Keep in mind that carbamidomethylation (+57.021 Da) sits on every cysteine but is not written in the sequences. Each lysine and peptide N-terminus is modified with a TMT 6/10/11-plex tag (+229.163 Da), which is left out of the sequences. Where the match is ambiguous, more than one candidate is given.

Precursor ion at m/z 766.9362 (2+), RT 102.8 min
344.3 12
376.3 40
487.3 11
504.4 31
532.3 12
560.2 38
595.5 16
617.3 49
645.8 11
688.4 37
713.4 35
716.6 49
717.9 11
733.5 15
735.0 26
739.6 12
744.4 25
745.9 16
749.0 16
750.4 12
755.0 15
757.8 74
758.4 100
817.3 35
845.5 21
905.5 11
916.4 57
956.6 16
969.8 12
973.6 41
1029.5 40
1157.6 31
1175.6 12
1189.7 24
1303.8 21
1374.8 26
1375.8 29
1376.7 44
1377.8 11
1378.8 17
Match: NSEQEVLQK (prob. 99%)
Explained intensity: 59%
Bond coverage: 7 of 8
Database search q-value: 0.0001
Assignments: 376.3 is y_1, 504.4 is y_2, 617.3 is y_3, 716.6 is y_4, 845.5 is y_5, 973.6 is y_6, 1189.7 is y_8, 595.5 is y_8++, 344.3 is b_1, 560.2 is b_3, 688.4 is b_4, 817.3 is b_5, 916.4 is b_6, 1029.5 is b_7, 1157.6 is b_8, 956.6 is y_6-NH3, 532.3 is a_3, 487.3 is y_2-NH3 or y_6++, 758.4 is precursor-H2O++

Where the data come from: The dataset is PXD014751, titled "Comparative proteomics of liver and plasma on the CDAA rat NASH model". Biological source: Rattus norvegicus. Recorded for this sample: strain: Han Wistar (RjHan:WI); time: 12 weeks on diet; diet: CDAA and CSAA animals mixed in one TMT plex. Enzyme: trypsin. Fragmentation by CID; spectra measured on Orbitrap Fusion Lumos. The fragment scans are low resolution (about ±0.5 m/z).